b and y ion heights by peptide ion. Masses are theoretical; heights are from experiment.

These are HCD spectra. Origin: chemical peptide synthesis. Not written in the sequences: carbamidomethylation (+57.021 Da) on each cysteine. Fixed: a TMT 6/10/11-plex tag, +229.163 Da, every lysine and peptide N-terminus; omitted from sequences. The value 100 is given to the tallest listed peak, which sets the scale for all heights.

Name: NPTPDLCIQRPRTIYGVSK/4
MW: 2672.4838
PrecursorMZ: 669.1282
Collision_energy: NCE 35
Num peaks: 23
344.213 41 b1
376.276 23 y1
463.308 30 y2
542.314 16 b3
559.973 5 b12^3+
562.376 5 y3
593.656 2 b13^3+
619.398 16 y4
625.377 16 y9^2+
631.351 5 b14^3+
640.707 100 y14^3+
711.400 9 y16^3+
712.880 5 b10^2+
754.393 57 b5
767.457 5 y11^2+
777.433 48 y18^3+
782.461 14 y5
839.456 59 b12^2+
867.477 11 b6
996.593 5 y7
1027.508 5 b7
1066.596 7 y16^2+
1165.646 2 y18^2+

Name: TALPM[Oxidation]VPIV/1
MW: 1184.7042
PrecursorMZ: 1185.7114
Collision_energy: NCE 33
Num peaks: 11
328.223 15 y3
331.218 10 b1
402.255 45 b2
427.292 5 y4
515.339 100 b3
612.392 5 b4
671.380 9 y6
759.427 28 b5
784.464 1 y7
858.496 25 b6
1068.632 2 b8

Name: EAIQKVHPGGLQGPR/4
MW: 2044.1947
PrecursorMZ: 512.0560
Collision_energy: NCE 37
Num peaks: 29
175.119 5 y1
272.172 4 y2
329.193 10 y3
359.213 5 b1
391.219 55 y8^2+
422.264 5 b7^3+
430.250 15 b2
457.252 11 y4
459.749 2 y9^2+
473.622 2 b9^3+
492.629 6 b10^3+
514.829 100 b5^2+
530.324 2 b11^3+
543.334 13 b3
564.363 94 b6^2+
570.336 4 y5
573.010 1 b12^3+
592.017 2 b13^3+
624.368 2 b14^3+
627.357 21 y6
632.893 51 b7^2+
671.393 4 b4
684.379 67 y7
687.912 1 y11^2+
738.440 1 b10^2+
781.432 69 y8
918.490 4 y9
1028.651 2 b5
1127.719 1 b6

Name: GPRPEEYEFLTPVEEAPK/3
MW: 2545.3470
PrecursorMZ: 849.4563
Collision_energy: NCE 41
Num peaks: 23
237.168 5 y2^2+
270.676 2 b3^2+
287.192 3 b1
319.203 3 b4^2+
376.276 29 y1
383.724 6 b5^2+
448.245 11 b6^2+
473.328 100 y2
529.777 7 b7^2+
540.346 4 b3
544.366 21 y3
594.298 59 b8^2+
667.833 25 b9^2+
673.408 10 y4
724.375 7 b10^2+
774.898 2 b11^2+
802.451 12 y5
895.484 4 b6
901.519 3 y6
998.572 7 y7
1058.547 1 b7
1187.589 11 b8
1334.658 4 b9

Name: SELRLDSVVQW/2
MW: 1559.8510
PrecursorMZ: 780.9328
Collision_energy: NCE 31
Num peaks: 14
205.097 7 y1
333.156 9 y2
446.245 7 b2
472.274 35 b6^2+
515.790 7 b7^2+
565.324 14 b8^2+
614.859 28 b9^2+
678.888 100 b10^2+
943.541 9 b6
1030.573 4 b7
1115.621 9 y9
1129.641 15 b8
1228.710 28 b9
1356.768 8 b10

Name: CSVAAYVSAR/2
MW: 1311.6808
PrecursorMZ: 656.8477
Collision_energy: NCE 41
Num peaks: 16
175.119 88 y1
246.156 9 y2
333.188 10 y3
390.201 31 b1
432.257 6 y4
477.233 34 b2
576.301 38 b3
595.320 7 y5
647.338 77 b4
666.357 8 y6
718.376 100 b5
737.394 17 y7
836.462 11 y8
881.439 35 b6
923.495 21 y9
980.507 7 b7